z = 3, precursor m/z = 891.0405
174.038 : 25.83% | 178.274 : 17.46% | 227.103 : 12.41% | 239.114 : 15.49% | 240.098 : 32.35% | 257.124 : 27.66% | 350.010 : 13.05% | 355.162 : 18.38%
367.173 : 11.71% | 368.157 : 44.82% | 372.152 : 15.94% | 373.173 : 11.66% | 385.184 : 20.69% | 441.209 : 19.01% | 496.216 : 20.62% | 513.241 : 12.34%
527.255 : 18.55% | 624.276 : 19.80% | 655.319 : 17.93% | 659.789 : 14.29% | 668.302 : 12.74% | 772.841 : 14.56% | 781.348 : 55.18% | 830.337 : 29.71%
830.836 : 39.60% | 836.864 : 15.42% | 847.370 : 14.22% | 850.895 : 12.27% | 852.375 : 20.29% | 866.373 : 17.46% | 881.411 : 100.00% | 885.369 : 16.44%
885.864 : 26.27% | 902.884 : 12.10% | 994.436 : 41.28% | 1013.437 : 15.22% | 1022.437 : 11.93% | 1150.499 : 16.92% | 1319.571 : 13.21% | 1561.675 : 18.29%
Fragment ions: -
Suggested sequence: unidentified
Neutral mass: 2670.100 Da

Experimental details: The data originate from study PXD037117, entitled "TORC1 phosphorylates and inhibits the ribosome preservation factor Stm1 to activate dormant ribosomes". Species in the dataset: Saccharomyces cerevisiae and Homo sapiens. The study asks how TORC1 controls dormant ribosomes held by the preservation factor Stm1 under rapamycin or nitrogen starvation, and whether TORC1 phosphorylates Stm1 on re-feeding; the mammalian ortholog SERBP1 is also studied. Sample conditions: extract: phosphopeptides (Fe(III)-IMAC enrichment). What were the spectra measured on? Orbitrap Fusion Lumos.